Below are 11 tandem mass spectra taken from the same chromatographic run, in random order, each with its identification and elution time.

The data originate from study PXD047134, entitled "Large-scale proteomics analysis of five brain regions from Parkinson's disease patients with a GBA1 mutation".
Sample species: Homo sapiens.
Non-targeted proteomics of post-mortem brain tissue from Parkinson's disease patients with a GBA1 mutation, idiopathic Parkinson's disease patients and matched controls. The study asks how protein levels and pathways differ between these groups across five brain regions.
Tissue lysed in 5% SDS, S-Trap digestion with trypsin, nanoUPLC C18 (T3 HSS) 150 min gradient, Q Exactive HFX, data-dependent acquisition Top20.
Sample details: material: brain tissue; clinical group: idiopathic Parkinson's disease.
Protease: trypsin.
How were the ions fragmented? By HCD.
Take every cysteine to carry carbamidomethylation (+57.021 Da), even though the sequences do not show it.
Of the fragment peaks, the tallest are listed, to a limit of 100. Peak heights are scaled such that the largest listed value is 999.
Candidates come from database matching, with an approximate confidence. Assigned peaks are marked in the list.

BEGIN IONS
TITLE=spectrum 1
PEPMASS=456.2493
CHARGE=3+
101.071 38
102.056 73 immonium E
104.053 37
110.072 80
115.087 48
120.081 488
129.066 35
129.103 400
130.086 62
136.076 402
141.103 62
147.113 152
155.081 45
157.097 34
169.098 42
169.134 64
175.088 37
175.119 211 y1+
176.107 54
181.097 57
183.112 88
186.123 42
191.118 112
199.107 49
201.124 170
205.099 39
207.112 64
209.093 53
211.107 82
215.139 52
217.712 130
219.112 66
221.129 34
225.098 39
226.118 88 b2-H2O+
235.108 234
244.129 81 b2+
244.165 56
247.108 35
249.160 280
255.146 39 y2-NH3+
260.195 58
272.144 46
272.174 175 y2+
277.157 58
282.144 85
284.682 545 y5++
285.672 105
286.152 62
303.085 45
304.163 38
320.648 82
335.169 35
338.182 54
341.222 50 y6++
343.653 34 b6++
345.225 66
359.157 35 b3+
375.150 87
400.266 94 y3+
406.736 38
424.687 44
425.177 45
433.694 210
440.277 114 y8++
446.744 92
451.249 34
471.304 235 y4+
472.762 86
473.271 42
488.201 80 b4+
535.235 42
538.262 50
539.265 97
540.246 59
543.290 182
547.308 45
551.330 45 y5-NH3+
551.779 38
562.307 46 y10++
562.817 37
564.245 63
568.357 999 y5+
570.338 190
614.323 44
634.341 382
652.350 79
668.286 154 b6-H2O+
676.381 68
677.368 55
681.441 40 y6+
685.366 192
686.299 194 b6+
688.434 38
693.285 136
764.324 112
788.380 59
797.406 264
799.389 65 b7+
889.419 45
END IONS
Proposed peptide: DKDEPTLPAKPR
Confidence: confident
RT (min): 41.1

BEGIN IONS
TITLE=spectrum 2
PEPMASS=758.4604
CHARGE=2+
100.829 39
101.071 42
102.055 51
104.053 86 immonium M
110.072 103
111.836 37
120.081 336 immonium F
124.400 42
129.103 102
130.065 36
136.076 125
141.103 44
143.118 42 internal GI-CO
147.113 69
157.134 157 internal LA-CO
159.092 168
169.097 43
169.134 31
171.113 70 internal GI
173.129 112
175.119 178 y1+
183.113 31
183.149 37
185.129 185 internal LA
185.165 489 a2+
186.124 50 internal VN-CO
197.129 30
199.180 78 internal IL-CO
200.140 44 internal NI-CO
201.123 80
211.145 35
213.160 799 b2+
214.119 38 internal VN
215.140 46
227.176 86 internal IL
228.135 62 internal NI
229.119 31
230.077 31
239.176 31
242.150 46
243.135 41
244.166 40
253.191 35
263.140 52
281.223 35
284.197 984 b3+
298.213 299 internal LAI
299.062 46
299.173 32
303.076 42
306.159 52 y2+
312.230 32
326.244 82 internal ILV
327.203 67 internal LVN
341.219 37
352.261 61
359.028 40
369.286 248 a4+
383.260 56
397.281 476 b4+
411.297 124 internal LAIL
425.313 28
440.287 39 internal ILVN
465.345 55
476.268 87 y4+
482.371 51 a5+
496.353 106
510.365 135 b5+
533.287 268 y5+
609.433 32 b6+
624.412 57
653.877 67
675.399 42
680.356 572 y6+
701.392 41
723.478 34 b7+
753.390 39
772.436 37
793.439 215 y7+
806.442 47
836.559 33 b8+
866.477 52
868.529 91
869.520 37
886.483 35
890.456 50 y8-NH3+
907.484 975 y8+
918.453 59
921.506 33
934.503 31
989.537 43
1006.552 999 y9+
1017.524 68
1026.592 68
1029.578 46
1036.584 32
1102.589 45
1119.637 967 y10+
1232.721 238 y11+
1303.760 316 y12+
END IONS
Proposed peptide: VLAILVNIFGGIMR
Confidence: confident
RT (min): 165.4

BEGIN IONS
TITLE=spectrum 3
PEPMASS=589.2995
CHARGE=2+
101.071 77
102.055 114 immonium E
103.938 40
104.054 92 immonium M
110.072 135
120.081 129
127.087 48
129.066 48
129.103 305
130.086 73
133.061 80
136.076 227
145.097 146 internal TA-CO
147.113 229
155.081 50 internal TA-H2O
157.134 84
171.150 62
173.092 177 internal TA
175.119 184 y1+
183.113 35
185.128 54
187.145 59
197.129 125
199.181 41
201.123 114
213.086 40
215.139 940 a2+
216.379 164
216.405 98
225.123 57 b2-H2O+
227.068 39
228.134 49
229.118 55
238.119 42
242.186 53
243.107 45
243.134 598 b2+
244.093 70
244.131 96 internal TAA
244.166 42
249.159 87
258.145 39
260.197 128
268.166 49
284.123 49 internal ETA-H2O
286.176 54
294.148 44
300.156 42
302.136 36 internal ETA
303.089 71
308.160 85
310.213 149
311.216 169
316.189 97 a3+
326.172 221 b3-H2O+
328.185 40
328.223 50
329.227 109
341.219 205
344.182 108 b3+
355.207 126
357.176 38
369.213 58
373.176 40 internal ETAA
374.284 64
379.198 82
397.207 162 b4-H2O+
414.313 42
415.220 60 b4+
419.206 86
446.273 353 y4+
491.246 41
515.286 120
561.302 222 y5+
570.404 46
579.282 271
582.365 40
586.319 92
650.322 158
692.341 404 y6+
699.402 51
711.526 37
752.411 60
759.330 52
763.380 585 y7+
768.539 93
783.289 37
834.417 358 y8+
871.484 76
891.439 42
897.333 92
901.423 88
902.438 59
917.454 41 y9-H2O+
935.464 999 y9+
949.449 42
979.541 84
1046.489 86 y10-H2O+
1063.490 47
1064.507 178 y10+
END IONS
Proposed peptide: IETAAMDGTLR
Confidence: confident
RT (min): 66.9

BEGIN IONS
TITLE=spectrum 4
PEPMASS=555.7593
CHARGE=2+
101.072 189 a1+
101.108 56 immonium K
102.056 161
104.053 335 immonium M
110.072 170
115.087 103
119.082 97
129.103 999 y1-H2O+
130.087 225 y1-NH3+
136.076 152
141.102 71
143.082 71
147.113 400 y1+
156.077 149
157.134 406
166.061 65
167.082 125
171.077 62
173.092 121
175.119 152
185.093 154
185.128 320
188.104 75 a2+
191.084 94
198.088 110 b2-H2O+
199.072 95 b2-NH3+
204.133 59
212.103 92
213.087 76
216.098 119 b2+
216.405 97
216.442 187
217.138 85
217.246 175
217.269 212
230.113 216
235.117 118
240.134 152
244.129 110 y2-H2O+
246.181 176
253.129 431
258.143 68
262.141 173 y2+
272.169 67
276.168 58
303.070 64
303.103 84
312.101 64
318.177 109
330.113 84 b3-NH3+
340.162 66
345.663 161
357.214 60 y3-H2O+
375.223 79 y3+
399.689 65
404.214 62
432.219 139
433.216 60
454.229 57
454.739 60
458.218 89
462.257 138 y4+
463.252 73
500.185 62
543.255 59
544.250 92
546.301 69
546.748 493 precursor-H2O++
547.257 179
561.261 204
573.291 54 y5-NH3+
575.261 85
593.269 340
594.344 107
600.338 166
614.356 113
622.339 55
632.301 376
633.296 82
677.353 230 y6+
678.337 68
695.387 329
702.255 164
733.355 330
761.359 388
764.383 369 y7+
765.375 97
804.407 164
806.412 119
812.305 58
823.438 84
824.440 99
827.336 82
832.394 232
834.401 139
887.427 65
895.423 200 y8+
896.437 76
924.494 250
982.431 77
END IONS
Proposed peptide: QSMSSQSLDK
Confidence: confident
RT (min): 28.4

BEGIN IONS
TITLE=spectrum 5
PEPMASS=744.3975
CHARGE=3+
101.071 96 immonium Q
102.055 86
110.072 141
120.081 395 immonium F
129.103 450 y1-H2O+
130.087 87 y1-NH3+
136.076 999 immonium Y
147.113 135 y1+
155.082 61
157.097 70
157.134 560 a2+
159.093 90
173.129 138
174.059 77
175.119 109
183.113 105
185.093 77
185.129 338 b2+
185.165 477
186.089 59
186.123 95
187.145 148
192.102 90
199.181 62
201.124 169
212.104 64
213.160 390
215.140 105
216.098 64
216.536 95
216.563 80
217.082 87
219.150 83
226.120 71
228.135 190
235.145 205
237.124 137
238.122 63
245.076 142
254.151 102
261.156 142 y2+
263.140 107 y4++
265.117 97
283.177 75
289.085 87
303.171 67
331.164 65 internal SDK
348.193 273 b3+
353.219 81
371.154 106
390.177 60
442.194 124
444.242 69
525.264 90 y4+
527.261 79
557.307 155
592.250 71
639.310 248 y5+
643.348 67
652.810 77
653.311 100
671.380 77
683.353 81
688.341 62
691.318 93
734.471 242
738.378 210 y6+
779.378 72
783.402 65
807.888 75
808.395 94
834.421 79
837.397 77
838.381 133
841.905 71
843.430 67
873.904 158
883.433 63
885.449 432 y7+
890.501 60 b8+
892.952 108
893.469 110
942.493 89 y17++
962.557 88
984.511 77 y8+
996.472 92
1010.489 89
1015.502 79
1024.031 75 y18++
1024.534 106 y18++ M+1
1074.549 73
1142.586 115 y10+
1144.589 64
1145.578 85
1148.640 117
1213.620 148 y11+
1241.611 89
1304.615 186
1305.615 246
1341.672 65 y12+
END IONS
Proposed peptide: ALYVSDKLQAGTVFVNTYNK
Confidence: confident
RT (min): 124.4

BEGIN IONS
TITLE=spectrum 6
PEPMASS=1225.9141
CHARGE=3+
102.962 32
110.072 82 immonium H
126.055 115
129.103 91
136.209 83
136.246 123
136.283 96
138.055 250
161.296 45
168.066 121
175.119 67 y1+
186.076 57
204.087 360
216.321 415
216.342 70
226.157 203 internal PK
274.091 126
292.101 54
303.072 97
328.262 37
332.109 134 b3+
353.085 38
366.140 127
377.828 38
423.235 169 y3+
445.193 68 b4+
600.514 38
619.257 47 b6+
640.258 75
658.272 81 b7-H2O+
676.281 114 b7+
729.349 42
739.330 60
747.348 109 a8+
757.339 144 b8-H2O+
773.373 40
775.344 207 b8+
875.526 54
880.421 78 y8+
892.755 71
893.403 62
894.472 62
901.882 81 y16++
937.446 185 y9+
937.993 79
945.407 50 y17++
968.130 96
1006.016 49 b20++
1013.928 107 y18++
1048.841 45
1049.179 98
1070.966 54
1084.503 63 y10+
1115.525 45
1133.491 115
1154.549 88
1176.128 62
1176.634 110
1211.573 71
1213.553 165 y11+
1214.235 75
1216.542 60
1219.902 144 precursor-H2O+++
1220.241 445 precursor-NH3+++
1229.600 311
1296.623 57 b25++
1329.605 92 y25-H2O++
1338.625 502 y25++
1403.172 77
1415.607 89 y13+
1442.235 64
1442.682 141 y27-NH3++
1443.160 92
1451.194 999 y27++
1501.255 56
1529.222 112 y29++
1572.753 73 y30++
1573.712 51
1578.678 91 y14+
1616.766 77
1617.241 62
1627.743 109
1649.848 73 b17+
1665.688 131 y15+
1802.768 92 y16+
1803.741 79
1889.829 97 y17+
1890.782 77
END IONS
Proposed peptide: SEDLSSGVPKPPAASILHSHSYSDEFGPSGTDFTR
Confidence: confident
RT (min): 122.7

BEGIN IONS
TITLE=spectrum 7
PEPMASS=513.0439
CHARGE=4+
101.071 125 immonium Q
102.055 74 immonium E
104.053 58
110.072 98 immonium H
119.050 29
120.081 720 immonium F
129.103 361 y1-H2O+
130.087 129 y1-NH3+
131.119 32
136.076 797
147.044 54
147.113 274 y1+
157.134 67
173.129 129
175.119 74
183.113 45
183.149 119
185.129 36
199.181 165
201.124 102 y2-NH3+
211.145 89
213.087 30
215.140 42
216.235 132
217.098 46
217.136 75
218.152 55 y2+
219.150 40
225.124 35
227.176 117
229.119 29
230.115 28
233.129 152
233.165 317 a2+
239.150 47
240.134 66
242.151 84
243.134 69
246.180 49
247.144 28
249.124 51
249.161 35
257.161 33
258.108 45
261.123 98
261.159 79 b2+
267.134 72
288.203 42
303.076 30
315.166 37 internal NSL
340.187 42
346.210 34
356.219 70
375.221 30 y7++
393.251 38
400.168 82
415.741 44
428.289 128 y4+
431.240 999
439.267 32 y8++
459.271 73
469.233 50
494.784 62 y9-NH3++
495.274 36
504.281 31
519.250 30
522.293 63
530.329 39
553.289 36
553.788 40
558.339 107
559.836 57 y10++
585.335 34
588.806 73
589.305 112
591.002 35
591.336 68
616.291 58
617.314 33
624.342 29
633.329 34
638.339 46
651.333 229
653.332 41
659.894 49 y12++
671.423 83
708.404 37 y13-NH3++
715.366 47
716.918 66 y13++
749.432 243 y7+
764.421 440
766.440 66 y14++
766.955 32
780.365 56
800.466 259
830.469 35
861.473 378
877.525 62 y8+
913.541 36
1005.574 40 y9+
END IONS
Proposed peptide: FLQEVNSLIQKPSHPLAK
Confidence: confident
Apparently also in the isolation window: YPLEEFVK (2+), giving y2+ 246.180, b2+ 261.123, y3+ 393.251, y4+ 522.293, y5+ 651.333, y6+ 764.421, y7+ 861.473
RT (min): 111.9

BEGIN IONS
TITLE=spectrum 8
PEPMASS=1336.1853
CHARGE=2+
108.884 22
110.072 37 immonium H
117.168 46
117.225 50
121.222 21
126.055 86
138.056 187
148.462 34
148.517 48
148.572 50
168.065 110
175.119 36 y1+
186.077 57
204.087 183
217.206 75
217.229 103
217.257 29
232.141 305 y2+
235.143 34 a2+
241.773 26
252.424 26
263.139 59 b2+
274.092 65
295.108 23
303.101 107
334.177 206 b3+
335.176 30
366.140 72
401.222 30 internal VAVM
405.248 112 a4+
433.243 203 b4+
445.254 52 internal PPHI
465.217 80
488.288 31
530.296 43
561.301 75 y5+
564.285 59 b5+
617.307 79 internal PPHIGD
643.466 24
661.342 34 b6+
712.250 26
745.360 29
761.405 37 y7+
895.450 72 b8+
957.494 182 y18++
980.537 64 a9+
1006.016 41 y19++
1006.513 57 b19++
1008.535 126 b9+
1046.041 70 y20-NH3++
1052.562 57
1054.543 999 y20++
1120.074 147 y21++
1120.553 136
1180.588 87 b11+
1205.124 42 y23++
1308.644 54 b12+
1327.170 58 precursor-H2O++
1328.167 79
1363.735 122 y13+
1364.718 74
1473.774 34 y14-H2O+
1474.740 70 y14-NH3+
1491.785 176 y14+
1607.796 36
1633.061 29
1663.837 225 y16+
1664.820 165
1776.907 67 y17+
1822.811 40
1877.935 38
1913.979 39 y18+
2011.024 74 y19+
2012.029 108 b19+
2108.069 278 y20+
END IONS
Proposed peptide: YVAVMPPHIGDQPLTGAYTVTLDGR
Confidence: confident
RT (min): 146.9

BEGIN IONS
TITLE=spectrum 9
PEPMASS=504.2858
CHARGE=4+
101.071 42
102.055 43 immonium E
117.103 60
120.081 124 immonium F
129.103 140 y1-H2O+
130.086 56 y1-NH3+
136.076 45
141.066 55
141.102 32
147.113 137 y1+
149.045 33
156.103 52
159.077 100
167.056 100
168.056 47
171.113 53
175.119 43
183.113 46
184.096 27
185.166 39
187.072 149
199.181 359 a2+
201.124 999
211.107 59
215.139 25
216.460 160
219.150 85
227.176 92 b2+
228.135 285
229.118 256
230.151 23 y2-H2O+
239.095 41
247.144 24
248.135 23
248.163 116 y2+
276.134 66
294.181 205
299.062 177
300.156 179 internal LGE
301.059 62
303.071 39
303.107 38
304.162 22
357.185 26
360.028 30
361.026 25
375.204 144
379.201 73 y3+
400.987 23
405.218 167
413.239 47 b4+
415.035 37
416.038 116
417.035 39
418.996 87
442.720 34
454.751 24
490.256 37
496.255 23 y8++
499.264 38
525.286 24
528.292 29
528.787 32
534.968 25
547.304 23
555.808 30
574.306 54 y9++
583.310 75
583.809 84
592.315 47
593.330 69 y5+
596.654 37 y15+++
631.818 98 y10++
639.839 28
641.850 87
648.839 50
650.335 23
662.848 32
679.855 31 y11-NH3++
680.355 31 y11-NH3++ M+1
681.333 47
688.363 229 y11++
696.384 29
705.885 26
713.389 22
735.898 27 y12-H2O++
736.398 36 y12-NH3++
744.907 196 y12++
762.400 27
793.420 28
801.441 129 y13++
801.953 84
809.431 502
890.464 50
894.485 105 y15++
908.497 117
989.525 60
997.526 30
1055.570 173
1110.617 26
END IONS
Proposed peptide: LLGELLLDRHNFTIMTK
Confidence: confident
RT (min): 150.8

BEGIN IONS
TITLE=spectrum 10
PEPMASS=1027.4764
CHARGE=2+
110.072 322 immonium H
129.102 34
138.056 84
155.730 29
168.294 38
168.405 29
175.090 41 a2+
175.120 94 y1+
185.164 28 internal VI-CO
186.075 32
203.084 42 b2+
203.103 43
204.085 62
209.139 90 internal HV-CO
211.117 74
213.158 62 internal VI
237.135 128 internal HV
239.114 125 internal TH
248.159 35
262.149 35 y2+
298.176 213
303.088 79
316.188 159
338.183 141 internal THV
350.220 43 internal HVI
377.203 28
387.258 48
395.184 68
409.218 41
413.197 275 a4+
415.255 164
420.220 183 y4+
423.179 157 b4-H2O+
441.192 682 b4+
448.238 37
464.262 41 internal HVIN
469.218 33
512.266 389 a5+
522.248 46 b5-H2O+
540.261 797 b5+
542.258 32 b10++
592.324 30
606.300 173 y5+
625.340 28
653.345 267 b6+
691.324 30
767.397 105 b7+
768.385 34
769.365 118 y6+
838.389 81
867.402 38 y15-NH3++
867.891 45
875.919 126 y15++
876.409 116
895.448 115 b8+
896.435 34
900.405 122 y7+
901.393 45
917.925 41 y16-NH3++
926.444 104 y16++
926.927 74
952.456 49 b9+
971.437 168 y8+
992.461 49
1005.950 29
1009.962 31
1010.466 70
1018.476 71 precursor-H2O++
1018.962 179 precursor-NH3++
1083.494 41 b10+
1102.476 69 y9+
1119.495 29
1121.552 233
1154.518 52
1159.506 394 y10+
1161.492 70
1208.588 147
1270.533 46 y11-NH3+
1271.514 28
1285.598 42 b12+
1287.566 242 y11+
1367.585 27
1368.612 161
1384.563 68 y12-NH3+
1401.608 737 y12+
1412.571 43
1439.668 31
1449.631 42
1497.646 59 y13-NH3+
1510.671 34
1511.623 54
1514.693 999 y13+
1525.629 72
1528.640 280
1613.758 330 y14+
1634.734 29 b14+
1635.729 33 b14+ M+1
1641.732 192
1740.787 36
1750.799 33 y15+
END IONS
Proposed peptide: AMTHVINQGMAMYWGTSR
Confidence: confident
RT (min): 119.8

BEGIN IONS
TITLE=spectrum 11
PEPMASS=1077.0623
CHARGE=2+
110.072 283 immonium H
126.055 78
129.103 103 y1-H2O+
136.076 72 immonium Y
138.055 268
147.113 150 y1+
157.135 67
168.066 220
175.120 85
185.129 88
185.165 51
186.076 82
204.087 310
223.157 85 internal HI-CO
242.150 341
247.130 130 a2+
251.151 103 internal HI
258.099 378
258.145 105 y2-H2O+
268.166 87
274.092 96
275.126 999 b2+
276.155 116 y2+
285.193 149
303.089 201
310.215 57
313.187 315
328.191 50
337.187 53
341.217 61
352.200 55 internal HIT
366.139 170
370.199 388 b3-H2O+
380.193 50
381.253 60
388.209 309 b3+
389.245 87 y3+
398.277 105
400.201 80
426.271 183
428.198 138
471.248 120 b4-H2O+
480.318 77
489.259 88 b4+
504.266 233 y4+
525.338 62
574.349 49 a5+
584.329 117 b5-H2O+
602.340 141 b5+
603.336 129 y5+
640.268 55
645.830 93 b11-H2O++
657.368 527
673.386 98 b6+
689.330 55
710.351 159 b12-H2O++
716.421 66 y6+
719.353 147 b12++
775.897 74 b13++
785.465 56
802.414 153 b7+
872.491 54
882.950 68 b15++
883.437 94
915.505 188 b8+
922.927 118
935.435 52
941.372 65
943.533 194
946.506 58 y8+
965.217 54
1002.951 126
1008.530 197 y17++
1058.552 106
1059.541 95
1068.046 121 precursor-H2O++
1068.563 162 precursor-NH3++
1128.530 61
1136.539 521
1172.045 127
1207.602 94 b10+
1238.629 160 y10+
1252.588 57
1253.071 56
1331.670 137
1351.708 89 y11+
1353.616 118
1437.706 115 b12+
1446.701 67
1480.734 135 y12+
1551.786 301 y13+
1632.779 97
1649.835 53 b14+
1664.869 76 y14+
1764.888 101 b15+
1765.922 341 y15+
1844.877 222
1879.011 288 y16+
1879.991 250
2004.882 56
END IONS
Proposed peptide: HHITIAEIYETELVDIEK
Confidence: confident
Apparently also in the isolation window: ALGALVDSCAPGLCPDWDSWDASKPVTNAR (3+), giving y1+ 175.120, b2+ 185.129, b3+ 242.150, b4+ 313.187, b5+ 426.271, b6+ 525.338, y6+ 657.368, y7+ 785.465, y8+ 872.491, y9+ 943.533, y12+ 1331.670, y13+ 1446.701, y14+ 1632.779, y17+ 2004.882
RT (min): 151.0